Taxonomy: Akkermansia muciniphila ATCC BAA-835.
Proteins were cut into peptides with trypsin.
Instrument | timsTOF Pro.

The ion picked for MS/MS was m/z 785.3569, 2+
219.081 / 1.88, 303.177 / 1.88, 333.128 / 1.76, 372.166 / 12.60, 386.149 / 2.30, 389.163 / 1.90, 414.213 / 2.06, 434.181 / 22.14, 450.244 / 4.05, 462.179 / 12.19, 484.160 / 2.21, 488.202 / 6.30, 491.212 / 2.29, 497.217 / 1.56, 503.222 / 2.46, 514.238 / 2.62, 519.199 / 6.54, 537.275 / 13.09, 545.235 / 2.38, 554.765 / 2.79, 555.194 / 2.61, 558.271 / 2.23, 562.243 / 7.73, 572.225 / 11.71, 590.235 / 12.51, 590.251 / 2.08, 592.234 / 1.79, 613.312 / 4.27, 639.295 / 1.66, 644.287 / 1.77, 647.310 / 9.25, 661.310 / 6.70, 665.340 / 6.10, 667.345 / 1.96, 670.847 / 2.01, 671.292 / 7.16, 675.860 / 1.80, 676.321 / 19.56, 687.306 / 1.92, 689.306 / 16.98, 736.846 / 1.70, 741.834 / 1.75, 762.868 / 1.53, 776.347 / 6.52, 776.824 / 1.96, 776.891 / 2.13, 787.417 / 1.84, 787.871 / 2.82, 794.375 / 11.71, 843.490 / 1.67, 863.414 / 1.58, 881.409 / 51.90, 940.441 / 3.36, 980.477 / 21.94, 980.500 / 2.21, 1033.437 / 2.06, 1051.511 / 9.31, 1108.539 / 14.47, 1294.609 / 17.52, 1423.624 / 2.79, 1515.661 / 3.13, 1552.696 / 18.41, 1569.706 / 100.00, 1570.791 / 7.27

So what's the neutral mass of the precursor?
1568.699 Da, where the mass equals 2 times (m/z − 1.00728).

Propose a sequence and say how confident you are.
#1 SMGWGAVSEQSFQR	99%

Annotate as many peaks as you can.
219.081,b2
303.177,y2
372.166,GWGA internal
414.213,WGAV internal
434.181,a4
450.244,y3
462.179,b4
519.199,b5
537.275,y4
554.765,y10++
562.243,a6
572.225,b6-H2O
590.235,b6
639.295,y11-NH3++
661.310,a7
665.340,y5
671.292,b7-H2O
676.321,y12++
689.306,b7
741.834,y13++
794.375,y6
881.409,y7
980.477,y8
1033.437,b10
1051.511,y9
1108.539,y10
1294.609,y11
1569.706,parent

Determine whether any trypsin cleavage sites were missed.
It has none.

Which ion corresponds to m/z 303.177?
That's y2 at m/z 303.177, in other words the last 2 residues (QR), charge 1+.

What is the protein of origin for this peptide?
Antitoxin SocA-like Panacea domain-containing protein (Amuc_0327, B2UMW1), residues 22 to 35.